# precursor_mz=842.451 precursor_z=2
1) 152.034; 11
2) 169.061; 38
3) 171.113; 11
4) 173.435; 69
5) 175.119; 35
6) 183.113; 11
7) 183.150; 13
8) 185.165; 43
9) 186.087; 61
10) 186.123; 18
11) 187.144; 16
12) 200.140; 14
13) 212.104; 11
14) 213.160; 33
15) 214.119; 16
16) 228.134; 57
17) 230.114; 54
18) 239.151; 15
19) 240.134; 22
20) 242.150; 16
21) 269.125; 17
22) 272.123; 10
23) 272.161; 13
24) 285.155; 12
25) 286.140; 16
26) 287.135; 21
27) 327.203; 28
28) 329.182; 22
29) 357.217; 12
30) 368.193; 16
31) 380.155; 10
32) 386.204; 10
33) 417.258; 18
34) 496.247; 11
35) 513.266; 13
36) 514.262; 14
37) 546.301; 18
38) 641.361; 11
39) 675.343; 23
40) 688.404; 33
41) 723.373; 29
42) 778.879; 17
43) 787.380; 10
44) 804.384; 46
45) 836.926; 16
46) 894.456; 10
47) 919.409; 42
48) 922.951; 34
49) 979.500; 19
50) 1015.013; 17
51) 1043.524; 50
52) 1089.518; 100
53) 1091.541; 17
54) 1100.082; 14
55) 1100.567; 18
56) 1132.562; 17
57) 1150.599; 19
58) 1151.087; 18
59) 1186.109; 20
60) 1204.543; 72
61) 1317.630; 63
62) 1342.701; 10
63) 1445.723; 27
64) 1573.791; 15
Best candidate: not identified
Neutral mass: 1682.887 Da

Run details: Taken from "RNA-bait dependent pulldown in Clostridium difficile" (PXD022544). The sample comes from Clostridioides difficile 630. The sample: strain: 630; material: cell lysate; extract: RNA-bait pull-down eluate (streptavidin beads). Protease for the digest: trypsin. Spectra from Orbitrap Fusion, fragmentation method HCD.